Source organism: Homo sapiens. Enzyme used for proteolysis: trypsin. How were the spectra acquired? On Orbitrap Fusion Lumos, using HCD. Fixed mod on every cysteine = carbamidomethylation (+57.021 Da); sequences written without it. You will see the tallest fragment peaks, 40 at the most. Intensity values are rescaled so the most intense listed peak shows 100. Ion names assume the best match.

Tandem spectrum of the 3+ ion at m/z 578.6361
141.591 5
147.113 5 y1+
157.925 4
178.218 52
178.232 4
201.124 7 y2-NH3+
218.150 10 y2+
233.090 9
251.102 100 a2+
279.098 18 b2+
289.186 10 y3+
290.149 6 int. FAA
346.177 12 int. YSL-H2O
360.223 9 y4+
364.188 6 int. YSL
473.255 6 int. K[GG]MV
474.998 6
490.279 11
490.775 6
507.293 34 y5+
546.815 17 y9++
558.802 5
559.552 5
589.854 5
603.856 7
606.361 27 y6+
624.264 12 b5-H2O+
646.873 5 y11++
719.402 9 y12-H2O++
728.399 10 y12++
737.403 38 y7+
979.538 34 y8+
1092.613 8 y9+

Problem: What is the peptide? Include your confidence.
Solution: DYYSLIK[GG]MVFAAAK
Probability correct: 99%
Other contenders: none in contention

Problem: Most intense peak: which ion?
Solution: What appears at m/z 251.102 is a2+, namely the first 2 residues (DY), charge 1+, minus CO.